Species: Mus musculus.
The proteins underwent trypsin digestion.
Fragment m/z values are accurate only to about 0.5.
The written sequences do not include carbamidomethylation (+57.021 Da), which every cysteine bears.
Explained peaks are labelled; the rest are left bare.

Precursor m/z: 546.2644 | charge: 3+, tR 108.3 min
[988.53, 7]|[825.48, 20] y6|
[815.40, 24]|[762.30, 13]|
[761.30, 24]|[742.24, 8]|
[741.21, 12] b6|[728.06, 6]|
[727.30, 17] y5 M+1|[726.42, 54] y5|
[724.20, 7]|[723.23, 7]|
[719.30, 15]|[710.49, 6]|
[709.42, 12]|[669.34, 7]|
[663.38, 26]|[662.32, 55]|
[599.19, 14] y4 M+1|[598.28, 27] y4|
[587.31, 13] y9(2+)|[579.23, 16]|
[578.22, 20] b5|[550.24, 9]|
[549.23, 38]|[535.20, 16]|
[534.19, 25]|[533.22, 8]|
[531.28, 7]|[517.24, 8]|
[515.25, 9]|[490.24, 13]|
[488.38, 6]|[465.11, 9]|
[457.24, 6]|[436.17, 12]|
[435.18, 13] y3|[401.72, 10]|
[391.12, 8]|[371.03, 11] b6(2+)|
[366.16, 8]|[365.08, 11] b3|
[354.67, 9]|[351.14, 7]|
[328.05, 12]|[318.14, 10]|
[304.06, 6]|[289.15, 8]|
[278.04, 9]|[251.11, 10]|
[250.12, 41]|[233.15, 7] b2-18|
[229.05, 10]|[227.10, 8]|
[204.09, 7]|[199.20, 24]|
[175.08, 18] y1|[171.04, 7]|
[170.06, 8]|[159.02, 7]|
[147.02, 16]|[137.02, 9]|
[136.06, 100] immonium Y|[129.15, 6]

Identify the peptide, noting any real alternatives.
  YSNVNYAVQYM[+15.9949]IR [confident, 99%]

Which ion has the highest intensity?
m/z 136.06, ion immonium Y, the immonium ion of tyrosine.

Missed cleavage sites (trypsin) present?
There are none.

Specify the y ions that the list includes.
y1, y3, y4, y5, y6 and y9.